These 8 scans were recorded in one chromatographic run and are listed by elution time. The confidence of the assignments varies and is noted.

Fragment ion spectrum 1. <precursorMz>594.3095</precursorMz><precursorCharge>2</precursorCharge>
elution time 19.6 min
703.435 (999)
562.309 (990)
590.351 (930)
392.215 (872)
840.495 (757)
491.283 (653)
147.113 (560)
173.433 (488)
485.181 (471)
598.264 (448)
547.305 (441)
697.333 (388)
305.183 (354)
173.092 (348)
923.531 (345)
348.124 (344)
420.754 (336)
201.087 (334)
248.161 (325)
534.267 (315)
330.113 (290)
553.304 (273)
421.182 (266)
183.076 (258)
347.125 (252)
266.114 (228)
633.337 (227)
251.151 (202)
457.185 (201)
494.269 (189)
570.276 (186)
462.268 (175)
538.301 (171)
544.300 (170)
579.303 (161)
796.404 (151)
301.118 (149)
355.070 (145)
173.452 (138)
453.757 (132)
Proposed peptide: [Delta:H(2)C(2)]-SSM[Oxidation]HLVVSGTK
Certainty: 90%
Peak labels:
- 147.113: y1
- 248.161: y2
- 305.183: y3
- 392.215: y4
- 491.283: y5
- 590.351: y6
- 703.435: y7
- 840.495: y8
- 420.754: y8++
- 494.269: y9++
- 201.087: b2
- 348.124: b3
- 485.181: b4
- 598.264: b5
- 697.333: b6
- 796.404: b7
- 923.531: y9-CH4SO
- 462.268: y9-CH4SO++
- 183.076: b2-H2O
- 330.113: b3-H2O
- 421.182: b4-CH4SO
- 534.267: b5-CH4SO
- 633.337: b6-CH4SO
- 173.092: a2
- 457.185: a4
- 562.309: precursor-CH4SO++
- 251.151: internal HL

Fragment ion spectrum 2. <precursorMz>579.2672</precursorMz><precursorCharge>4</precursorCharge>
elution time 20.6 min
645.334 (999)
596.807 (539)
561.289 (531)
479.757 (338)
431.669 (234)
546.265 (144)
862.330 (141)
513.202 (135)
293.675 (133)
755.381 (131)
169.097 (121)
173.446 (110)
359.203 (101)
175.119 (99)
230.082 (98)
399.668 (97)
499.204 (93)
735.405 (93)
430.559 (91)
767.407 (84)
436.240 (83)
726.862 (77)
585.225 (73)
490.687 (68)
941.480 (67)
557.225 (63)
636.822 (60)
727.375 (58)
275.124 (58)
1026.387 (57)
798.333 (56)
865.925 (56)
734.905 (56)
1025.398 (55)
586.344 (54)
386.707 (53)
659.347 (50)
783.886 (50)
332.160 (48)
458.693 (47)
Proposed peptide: no confident match

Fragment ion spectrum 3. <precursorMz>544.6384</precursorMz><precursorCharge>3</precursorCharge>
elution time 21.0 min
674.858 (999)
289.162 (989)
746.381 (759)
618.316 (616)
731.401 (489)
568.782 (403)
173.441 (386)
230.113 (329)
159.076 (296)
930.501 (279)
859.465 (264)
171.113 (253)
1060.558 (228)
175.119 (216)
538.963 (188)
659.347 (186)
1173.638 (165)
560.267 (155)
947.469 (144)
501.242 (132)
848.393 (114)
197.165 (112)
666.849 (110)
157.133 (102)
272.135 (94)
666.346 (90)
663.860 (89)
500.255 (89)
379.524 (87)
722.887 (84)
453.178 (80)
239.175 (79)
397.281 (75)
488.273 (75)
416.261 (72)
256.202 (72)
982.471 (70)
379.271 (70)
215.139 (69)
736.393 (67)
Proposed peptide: [Acetyl]-KLIVHENVRPDNR
Certainty: 85%
Peak labels:
- 175.119: y1
- 289.162: y2
- 501.242: y4
- 500.255: y8++
- 568.782: y9++
- 618.316: y10++
- 674.858: y11++
- 731.401: y12++
- 171.113: b1
- 397.281: b3
- 272.135: y2-NH3
- 982.471: y8-NH3
- 560.267: y9-NH3++
- 666.346: y11-NH3++
- 722.887: y12-NH3++
- 379.271: b3-H2O
- 859.465: b7-NH3
- 663.860: b11-NH3++
- 256.202: a2
- 538.963: precursor-NH3+++
- 666.849: y11-NH3++ iso1

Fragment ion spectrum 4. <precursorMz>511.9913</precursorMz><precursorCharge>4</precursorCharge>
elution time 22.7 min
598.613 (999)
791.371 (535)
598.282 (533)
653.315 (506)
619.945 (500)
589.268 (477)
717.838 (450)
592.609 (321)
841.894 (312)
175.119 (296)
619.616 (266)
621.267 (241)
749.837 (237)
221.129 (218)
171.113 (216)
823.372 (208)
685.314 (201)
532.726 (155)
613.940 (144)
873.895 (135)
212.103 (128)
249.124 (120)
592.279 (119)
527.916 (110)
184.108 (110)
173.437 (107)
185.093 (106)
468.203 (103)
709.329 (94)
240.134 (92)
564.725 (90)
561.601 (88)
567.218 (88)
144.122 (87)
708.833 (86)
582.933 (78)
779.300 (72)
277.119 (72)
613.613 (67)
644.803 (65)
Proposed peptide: AVQTFEKLERM[Oxidation]ENM[Dioxidation]DR
Certainty: 85%
Peak labels:
- 175.119: y1
- 567.218: y4
- 564.725: y8++
- 621.267: y9++
- 685.314: y10++
- 749.837: y11++
- 823.372: y12++
- 873.895: y13++
- 582.933: y13+++
- 171.113: b2
- 779.300: y6-CH4SO
- 532.726: y8-CH4SO++
- 589.268: y9-CH4SO++
- 653.315: y10-CH4SO++
- 717.838: y11-CH4SO++
- 791.371: y12-CH4SO++
- 841.894: y13-CH4SO++

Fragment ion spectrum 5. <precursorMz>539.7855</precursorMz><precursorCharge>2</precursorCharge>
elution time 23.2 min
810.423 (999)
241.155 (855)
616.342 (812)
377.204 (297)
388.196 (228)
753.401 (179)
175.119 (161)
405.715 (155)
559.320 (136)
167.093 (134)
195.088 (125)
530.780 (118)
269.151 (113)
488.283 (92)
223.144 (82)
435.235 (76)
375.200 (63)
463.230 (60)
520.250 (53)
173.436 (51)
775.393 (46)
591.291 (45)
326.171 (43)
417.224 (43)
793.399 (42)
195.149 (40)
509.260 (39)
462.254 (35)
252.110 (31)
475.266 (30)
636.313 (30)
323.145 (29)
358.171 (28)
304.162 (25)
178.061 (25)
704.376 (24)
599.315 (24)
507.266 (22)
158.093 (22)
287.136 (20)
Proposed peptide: [Delta:H(2)C(2)]-EIGHGALAER
Certainty: 85%
Peak labels:
- 175.119: y1
- 304.162: y2
- 375.200: y3
- 488.283: y4
- 559.320: y5
- 616.342: y6
- 753.401: y7
- 377.204: y7++
- 810.423: y8
- 405.715: y8++
- 462.254: y9++
- 269.151: b2
- 326.171: b3
- 463.230: b4
- 520.250: b5
- 591.291: b6
- 704.376: b7
- 158.093: y1-NH3
- 287.136: y2-NH3
- 358.171: y3-NH3
- 599.315: y6-NH3
- 793.399: y8-NH3
- 241.155: a2
- 435.235: a4
- 530.780: precursor-H2O++
- 167.093: internal GH-CO
- 195.088: internal GH
- 252.110: internal GHG
- 323.145: internal GHGA

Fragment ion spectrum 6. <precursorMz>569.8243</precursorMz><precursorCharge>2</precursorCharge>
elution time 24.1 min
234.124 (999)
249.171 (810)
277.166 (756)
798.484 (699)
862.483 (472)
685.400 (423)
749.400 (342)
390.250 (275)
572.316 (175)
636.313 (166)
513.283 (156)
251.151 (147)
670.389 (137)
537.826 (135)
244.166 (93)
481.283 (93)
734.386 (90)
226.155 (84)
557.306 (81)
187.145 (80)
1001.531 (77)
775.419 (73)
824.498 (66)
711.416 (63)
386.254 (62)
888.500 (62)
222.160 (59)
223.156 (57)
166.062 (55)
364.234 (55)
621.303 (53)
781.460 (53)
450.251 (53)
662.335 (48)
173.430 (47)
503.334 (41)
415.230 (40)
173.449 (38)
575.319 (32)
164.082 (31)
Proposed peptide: unknown

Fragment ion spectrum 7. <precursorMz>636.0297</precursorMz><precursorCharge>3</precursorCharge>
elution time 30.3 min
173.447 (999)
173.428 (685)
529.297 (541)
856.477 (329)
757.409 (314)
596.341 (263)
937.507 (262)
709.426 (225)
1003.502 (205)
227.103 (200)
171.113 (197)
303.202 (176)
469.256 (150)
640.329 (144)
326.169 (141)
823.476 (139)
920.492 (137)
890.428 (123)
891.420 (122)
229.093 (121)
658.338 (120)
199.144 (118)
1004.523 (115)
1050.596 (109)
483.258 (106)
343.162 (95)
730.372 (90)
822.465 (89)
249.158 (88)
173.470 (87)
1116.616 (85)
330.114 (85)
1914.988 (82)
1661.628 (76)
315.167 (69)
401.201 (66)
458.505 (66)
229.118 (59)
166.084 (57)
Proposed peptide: [Delta:H(2)C(2)]-KAQELINNIVVEPEVGK
Certainty: 80%
Peak labels:
- 303.202: y3
- 529.297: y5
- 658.338: y6
- 757.409: y7
- 856.477: y8
- 483.258: b4
- 596.341: b5
- 709.426: b6
- 823.476: b7
- 937.507: b8
- 469.256: b8++
- 1050.596: b9
- 640.329: y6-H2O
- 920.492: b8-NH3
- 199.144: internal VV
- 227.103: internal EP
- 229.093: internal NN
- 229.118: internal VE
- 326.169: internal VEP

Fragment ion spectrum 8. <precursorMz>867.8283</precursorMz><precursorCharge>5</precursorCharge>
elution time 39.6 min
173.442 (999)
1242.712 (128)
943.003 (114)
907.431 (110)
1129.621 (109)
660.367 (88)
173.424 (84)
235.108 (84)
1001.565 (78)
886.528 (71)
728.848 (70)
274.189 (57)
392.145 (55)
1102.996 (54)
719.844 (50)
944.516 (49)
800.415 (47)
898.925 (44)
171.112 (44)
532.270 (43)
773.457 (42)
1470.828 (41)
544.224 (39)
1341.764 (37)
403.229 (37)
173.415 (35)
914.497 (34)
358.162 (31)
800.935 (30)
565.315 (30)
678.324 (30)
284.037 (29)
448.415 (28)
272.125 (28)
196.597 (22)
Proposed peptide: [Acetyl]-VKEETLAHFEETLEDFEDFVGDIEEVLQDIIKEEVR
Certainty: 35%
Peak labels:
- 274.189: y2
- 403.229: y3
- 532.270: y4
- 660.367: y5
- 773.457: y6
- 886.528: y7
- 1001.565: y8
- 1129.621: y9
- 565.315: y9++
- 1242.712: y10
- 1341.764: y11
- 1470.828: y12
- 914.497: y15++
- 943.003: y16++
- 678.324: b11++
- 728.848: b12++
- 907.431: b15++
- 1102.996: b18++
- 719.844: b12-H2O++
- 898.925: b15-NH3++
- 272.125: internal VGD
- 358.162: internal LED
- 392.145: internal EDF

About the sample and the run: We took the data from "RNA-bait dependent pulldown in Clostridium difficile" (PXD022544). organism=Clostridioides difficile 630. The sample: strain: 630; material: cell lysate; extract: RNA-bait pull-down eluate (streptavidin beads). Proteins were digested with trypsin. Spectra from Orbitrap Fusion, fragmentation method HCD.